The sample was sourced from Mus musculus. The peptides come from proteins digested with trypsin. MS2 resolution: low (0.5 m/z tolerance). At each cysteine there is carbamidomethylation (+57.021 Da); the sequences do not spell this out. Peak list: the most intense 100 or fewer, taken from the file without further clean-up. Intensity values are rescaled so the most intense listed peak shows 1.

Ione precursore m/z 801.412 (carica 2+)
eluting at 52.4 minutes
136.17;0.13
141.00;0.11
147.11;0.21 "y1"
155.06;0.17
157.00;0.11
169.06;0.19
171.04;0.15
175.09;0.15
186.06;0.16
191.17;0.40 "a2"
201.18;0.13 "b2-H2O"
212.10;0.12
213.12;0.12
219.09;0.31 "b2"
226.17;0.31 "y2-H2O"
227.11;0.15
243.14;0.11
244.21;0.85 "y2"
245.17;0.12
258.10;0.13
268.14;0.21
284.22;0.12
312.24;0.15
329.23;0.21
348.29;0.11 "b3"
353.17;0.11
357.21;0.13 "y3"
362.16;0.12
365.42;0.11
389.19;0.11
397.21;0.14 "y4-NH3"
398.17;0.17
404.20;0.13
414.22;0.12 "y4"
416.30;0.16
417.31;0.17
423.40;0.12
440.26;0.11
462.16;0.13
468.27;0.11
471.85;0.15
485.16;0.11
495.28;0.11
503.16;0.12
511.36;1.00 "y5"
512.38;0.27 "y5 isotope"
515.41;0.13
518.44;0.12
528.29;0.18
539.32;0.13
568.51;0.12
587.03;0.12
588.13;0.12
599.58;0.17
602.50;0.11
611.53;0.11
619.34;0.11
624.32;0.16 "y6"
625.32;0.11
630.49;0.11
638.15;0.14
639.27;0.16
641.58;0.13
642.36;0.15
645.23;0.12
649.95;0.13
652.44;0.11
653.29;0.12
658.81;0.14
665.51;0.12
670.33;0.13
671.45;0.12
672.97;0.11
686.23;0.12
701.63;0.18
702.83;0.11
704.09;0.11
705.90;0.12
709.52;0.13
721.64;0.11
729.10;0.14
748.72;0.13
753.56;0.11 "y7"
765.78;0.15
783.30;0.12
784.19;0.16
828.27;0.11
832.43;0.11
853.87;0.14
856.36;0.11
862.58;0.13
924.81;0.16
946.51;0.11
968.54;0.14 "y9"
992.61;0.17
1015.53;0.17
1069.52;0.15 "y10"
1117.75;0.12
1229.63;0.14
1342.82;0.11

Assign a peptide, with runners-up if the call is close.
1. AFEGQTNTEIPGLPK: 0.99

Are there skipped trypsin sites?
Zero.

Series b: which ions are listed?
b2 and b3.

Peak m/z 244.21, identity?
That's y2 at m/z 244.21, in other words the last 2 residues (PK), charge 1+.